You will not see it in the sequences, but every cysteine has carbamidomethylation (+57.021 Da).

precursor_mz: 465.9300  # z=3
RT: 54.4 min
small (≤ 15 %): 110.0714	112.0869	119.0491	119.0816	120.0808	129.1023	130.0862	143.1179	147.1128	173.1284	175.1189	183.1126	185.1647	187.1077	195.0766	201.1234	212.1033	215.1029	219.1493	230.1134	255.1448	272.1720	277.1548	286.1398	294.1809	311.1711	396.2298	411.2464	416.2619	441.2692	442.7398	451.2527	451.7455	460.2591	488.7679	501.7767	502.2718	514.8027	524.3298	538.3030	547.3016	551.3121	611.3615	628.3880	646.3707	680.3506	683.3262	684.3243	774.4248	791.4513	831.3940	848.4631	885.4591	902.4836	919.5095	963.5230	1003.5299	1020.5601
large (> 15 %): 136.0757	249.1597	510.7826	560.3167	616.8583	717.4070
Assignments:
175.1189 y1
272.1720 y2
628.3880 y5
791.4513 y6
396.2298 y6(2+)
919.5095 y7
460.2591 y7(2+)
1020.5601 y8
510.7826 y8(2+)
560.3167 y9(2+)
616.8583 y10(2+)
277.1548 b2
255.1448 y2-17
411.2464 y3-17
524.3298 y4-17
611.3615 y5-17
774.4248 y6-17
902.4836 y7-17
451.2527 y7-18(2+)
451.7455 y7-17(2+)
1003.5299 y8-17
501.7767 y8-18(2+)
502.2718 y8-17(2+)
551.3121 y9-18(2+)
249.1597 a2
173.1284 internal-VT-28
183.1126 internal-VT-18
201.1234 internal-VT
212.1033 internal-TQ-18
230.1134 internal-TQ
112.0869 R-17 immonium
136.0757 Y immonium
Leading candidate: YIVTQYSLRPR
Chance of being right: 99%
PTMs: none
Molecular formula: C64H102N18O17
Calculated monoisotopic mass: 1394.7670 Da
Precursor error: +0.8 ppm
Explained intensity: 76%
Backbone bonds with an ion: 8 of 10
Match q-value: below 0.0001
Protein match: Delta(14)-sterol reductase LBR (Lbr, Q3U9G9)
Organism: Mus musculus
Observed mass: 1394.768 Da
Residues whose order the peaks leave open: S7-R9

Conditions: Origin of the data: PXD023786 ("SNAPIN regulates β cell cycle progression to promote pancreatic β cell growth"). This one is from Mus musculus. The sample: strain: Min6; material: pancreatic beta cell line cells; treatment: anti-Flag pull-down; extract: Flag immunoprecipitation eluate. Protein cleavage by trypsin. Peptides were fragmented with HCD and the spectra were recorded on Orbitrap Fusion Lumos.